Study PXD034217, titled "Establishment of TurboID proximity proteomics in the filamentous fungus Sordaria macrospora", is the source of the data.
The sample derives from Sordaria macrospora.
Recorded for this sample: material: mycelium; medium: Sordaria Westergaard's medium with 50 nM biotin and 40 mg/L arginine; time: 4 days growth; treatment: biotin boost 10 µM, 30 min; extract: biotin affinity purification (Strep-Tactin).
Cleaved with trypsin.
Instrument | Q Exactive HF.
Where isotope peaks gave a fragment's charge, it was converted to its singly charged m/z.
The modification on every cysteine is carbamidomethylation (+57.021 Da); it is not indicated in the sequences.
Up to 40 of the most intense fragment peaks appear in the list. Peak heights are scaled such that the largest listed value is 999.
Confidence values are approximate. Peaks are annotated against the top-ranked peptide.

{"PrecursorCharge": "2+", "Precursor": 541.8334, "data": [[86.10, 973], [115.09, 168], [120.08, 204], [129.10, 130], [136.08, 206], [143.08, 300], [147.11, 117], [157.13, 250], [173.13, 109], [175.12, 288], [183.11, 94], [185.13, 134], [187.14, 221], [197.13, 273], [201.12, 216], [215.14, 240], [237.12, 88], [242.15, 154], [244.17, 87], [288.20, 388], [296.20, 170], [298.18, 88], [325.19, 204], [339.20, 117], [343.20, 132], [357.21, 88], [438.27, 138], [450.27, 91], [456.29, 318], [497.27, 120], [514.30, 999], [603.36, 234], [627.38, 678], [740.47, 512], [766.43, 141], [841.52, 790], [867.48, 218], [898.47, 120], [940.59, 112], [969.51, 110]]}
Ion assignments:
immonium L/I	86.10
a2	115.09
b2	143.08
internal VT-CO	173.13
y1	175.12
internal VT-H2O	183.11
internal TL-CO	187.14
internal TL-H2O	197.13
internal VT	201.12
internal TL	215.14
b3	242.15
y2	288.20
b4-H2O	325.19
b4	343.20
b5-H2O	438.27
y4-NH3	497.27
y4	514.30
y5	627.38
y6	740.47
y7	841.52
y8	940.59
Rank 1: AAVTLLPELR
Reliability: 99%
Close rivals: none close
Error: +2.5 ppm | Intensity explained: 71% | Bond coverage: 7 of 9 | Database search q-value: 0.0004 | Protein's organism: Sordaria macrospora | Neutral mass: 1081.652 Da | Residues the ladder does not order: P7-E8